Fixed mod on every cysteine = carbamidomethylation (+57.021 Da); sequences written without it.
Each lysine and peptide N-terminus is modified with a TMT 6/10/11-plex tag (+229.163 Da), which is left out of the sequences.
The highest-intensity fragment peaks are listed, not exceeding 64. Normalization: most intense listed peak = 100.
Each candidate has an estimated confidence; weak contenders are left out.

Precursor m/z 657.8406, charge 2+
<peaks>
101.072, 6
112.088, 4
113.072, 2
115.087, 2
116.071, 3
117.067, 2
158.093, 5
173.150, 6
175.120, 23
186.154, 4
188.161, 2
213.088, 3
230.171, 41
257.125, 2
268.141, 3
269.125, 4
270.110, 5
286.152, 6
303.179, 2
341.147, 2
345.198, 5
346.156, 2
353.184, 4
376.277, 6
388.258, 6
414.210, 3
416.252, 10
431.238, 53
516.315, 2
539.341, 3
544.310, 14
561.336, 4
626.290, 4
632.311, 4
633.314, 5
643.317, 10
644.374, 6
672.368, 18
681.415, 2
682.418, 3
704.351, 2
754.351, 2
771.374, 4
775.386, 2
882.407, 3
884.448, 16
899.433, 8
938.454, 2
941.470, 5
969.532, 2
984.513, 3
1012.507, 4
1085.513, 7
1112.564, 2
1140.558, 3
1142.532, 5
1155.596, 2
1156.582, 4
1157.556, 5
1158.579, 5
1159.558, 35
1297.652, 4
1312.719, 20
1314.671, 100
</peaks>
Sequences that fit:
#1 WQQPDGAQR (99%)
Modifications: only the fixed ones
Molecular formula: C54[13C]4H88N17[15N]O17
Calculated mass: 1313.6679 Da
Matched intensity: 70%
Backbone bonds with an ion: 7 of 8
Organism: Cupriavidus necator
Measured neutral mass: 1313.667 Da
Fragment annotation: y1 at 175.120; y2 at 303.179; y4 at 431.238; y6 at 643.317; y7 at 771.374; y8 at 899.433; b1 at 416.252; b2 at 544.310; b3 at 672.368; b5 at 884.448; b6 at 941.470; b7 at 1012.507; b8 at 1140.558; y1-NH3 at 158.093; y2-NH3 at 286.152; y4-NH3 at 414.210; y6-NH3 at 626.290; y7-NH3 at 754.351; y8-NH3 at 882.407; a1 at 388.258; a2 at 516.315; a3 at 644.374; a7 at 984.513; a8 at 1112.564; precursor at 1314.671; int(GAQ) at 257.125; int(PDG) at 270.110; int(QPD) at 341.147; Q immonium at 101.072; R-NH3 immonium at 112.088; cleaved tag at 230.171

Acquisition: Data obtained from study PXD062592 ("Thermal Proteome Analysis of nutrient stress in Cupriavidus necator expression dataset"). This one is from Cupriavidus necator H16. Recorded for this sample: strain: H16; material: cells. Digestion was done with trypsin. Mass spectrometer used: Q Exactive. The peak lists were processed by MaxQuant, which moves fragments of known charge to their 1+ m/z.